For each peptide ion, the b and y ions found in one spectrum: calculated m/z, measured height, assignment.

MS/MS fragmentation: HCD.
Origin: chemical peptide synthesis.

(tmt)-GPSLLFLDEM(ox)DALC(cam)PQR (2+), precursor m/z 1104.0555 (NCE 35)
<pre>
175.1190 -> 16 y1
287.1917 -> 26 b1
303.1775 -> 1 y2
384.2444 -> 2 b2
400.2303 -> 24 y3
471.2765 -> 25 b3
560.2609 -> 12 y4
584.3605 -> 46 b4
673.3450 -> 7 y5
697.4446 -> 54 b5
744.3821 -> 100 y6
844.5130 -> 38 b6
859.4091 -> 10 y7
957.5970 -> 23 b7
1006.4445 -> 3 y8
1135.4871 -> 8 y9
1201.6666 -> 15 b9
1250.5140 -> 4 y10
1363.5980 -> 4 y11
1463.7290 -> 6 b11
1510.6665 -> 6 y12
1534.7661 -> 3 b12
1623.7505 -> 3 y13
</pre>

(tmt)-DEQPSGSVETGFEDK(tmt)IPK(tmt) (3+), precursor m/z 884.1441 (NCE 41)
<pre>
345.1971 -> 38 b1
376.2757 -> 18 y1
472.3389 -> 30 y4^2
473.3285 -> 100 y2
474.2397 -> 47 b2
529.8524 -> 2 y5^2
586.4125 -> 8 y3
594.3737 -> 2 y6^2
602.2983 -> 47 b3
667.9078 -> 2 y7^2
696.4186 -> 3 y8^2
699.3511 -> 3 b4
746.9424 -> 2 y9^2
786.3831 -> 5 b5
811.4637 -> 1 y10^2
843.4046 -> 6 b6
930.4366 -> 11 b7
933.0247 -> 1 y13^2
943.6705 -> 4 y4
1025.0670 -> 3 y15^2
1029.5050 -> 3 b8
1033.0099 -> 3 b15^2
1058.6974 -> 2 y5
1089.5520 -> 1 b16^2
1158.5476 -> 4 b9
1259.5953 -> 2 b10
1316.6167 -> 2 b11
1391.8298 -> 1 y8
1463.6852 -> 2 b12
</pre>

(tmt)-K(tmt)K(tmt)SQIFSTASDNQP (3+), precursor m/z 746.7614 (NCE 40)
<pre>
116.0706 -> 97 y1
472.8466 -> 11 b2^2
516.3627 -> 15 b3^2
580.3920 -> 100 b4^2
587.4281 -> 11 b1
636.9340 -> 96 b5^2
710.4682 -> 82 b6^2
753.9842 -> 87 b7^2
804.5081 -> 56 b8^2
840.0266 -> 36 b9^2
883.5426 -> 7 b10^2
941.0561 -> 67 b11^2
998.0775 -> 31 b12^2
1159.7766 -> 5 b4
</pre>

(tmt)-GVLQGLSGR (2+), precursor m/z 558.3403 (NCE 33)
<pre>
175.1190 -> 75 y1
232.1404 -> 16 y2
287.1917 -> 50 b1
319.1725 -> 15 y3
386.2601 -> 82 b2
432.2565 -> 8 y4
489.2780 -> 33 y5
499.3441 -> 70 b3
617.3365 -> 27 y6
627.4027 -> 62 b4
684.4242 -> 100 b5
730.4206 -> 45 y7
797.5082 -> 52 b6
829.4890 -> 14 y8
884.5403 -> 29 b7
941.5618 -> 24 b8
</pre>

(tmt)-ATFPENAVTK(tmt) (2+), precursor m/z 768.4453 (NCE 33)
<pre>
301.2073 -> 45 b1
376.2757 -> 40 y1
402.2550 -> 67 b2
477.3234 -> 58 y2
494.2873 -> 9 y7^2
549.3234 -> 92 b3
567.8215 -> 6 y8^2
576.3918 -> 22 y3
647.4290 -> 15 y4
761.4719 -> 24 y5
775.4188 -> 19 b5
889.4617 -> 14 b6
890.5145 -> 9 y6
960.4988 -> 17 b7
987.5672 -> 100 y7
1059.5673 -> 18 b8
1134.6356 -> 19 y8
1160.6149 -> 8 b9
1235.6833 -> 20 y9
</pre>

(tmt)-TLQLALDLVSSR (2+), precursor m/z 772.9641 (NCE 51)
<pre>
175.1190 -> 56 y1
262.1510 -> 13 y2
331.2179 -> 73 b1
349.1830 -> 12 y3
444.3019 -> 56 b2
448.2514 -> 9 y4
561.3355 -> 52 y5
572.3605 -> 100 b3
676.3624 -> 4 y6
685.4446 -> 39 b4
756.4817 -> 26 b5
789.4465 -> 1 y7
860.4836 -> 3 y8
869.5658 -> 3 b6
973.5677 -> 2 y9
984.5927 -> 17 b7
1101.6262 -> 1 y10
</pre>

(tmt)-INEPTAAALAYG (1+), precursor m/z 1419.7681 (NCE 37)
<pre>
239.1026 -> 1 y2
310.1397 -> 1 y3
343.2543 -> 43 b1
457.2972 -> 58 b2
586.3398 -> 100 b3
683.3926 -> 16 b4
784.4402 -> 37 b5
855.4774 -> 63 b6
926.5145 -> 70 b7
997.5516 -> 52 b8
1110.6356 -> 17 b9
1181.6727 -> 7 b10
</pre>

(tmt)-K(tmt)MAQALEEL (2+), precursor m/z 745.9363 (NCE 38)
<pre>
132.1019 -> 7 y1
261.1445 -> 1 y2
459.2858 -> 80 b4^2
494.8043 -> 100 b5^2
551.3464 -> 49 b6^2
587.4281 -> 8 b1
615.8677 -> 52 b7^2
680.3890 -> 18 b8^2
718.4686 -> 4 b2
789.5057 -> 6 b3
917.5643 -> 9 b4
988.6014 -> 9 b5
1101.6854 -> 3 b6
1230.7280 -> 2 b7
</pre>

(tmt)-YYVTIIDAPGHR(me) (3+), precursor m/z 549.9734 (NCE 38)
<pre>
189.1346 -> 49 y1
240.6375 -> 32 y4^2
276.1561 -> 6 y5^2
326.1935 -> 6 y2
383.2150 -> 17 y3
393.2336 -> 23 b1
480.2677 -> 70 y4
551.3049 -> 68 y5
556.2969 -> 59 b2
655.3653 -> 57 b3
666.3318 -> 67 y6
756.4130 -> 100 b4
779.4158 -> 31 y7
869.4970 -> 27 b5
892.4999 -> 5 y8
1097.6080 -> 8 b7
</pre>

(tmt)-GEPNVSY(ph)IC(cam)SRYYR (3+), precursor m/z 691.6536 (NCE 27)
<pre>
175.1190 -> 71 y1
287.1917 -> 8 b1
329.1770 -> 16 y4^2
338.1823 -> 18 y2
372.6930 -> 42 y5^2
416.2343 -> 96 b2
452.7083 -> 68 y6^2
501.2456 -> 29 y3
509.2504 -> 52 y7^2
513.2870 -> 6 b3
627.3300 -> 65 b4
630.7652 -> 10 y8^2
674.2812 -> 29 y9^2
723.8154 -> 10 y10^2
726.3984 -> 36 b5
786.8576 -> 41 b11^2
829.3633 -> 100 y12^2
868.3893 -> 16 b12^2
949.9209 -> 56 b13^2
1056.4601 -> 10 b7
1169.5441 -> 11 b8
</pre>